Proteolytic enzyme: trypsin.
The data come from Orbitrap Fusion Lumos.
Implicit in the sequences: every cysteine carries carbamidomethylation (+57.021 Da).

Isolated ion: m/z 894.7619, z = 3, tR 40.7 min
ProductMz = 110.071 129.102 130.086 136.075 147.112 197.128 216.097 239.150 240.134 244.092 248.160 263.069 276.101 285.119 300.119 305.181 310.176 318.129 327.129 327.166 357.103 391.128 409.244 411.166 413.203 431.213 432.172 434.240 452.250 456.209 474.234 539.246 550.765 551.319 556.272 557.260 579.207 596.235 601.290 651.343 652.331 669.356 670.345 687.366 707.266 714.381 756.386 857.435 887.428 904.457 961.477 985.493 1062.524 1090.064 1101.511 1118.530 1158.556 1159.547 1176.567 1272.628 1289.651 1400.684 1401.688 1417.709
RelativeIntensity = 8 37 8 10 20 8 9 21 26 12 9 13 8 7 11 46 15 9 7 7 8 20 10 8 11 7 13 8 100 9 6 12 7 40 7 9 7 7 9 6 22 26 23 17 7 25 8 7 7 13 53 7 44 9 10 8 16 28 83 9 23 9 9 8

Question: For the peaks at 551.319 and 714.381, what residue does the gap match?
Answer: The match is tyrosine (Y): gap 163.062, residue mass 163.063.

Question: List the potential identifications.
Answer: {"QKSETISTQDM(ox)QLNTGW(kyn)YVFGTK": "probable"}

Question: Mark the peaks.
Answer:
147.112: y1
248.160: y2
305.181: y3
452.250: y4
551.319: y5
714.381: y6
904.457: y7
961.477: y8
1062.524: y9
1176.567: y10
1289.651: y11
1417.709: y12
687.366: b6
1118.530: b10
129.102: y1-H2O
130.086: y1-NH3
434.240: y4-H2O
887.428: y7-NH3
1158.556: y10-H2O
1159.547: y10-NH3
1272.628: y11-NH3
1400.684: y12-NH3
239.150: b2-H2O
240.134: b2-NH3
327.166: b3-NH3
456.209: b4-NH3
556.272: b5-H2O
557.260: b5-NH3
669.356: b6-H2O
670.345: b6-NH3
756.386: b7-H2O
857.435: b8-H2O
985.493: b9-H2O
1101.511: b10-NH3
550.765: b10-H2O^2
216.097: int NT
244.092: int QD
263.069: int DM(ox)
276.101: int M(ox)Q
300.119: int SET-H2O
318.129: int SET
391.128: int QDM(ox)
411.166: int GW(kyn)Y
431.213: int SETI
432.172: int STQD
136.075: immonium Y
1401.688: y12-NH3 13C

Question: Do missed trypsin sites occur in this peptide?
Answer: 1, after K2.

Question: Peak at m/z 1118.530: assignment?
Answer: The peak at m/z 1118.530 comes from b10, that is, the first 10 residues (QKSETISTQD), charge 1+.

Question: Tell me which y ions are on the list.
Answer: y1, y2, y3, y4, y5, y6, y7, y8, y9, y10, y11 and y12.